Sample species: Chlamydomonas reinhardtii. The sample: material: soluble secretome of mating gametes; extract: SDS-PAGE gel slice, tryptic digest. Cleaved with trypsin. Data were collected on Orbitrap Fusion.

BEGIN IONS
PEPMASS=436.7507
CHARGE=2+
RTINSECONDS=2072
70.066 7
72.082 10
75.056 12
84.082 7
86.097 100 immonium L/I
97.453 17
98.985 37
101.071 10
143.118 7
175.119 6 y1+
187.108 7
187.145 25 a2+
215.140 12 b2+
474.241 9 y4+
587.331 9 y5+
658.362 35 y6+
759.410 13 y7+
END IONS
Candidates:
1. ITALNANR (prob. 99%)
Formula: C36H65N13O12; Monoisotopic mass: 871.4876 Da; Precursor mass error: -0.8 ppm; Share of listed intensity explained: 65%; Cleavages seen: 5 of 7; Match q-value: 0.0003; Protein match: Pherophorin domain-containing protein (CHLRE_07g330750v5, A0A2K3DJV6); Species: Chlamydomonas reinhardtii; Observed mass: 871.487 Da; Order not shown by the fragments: N5-N7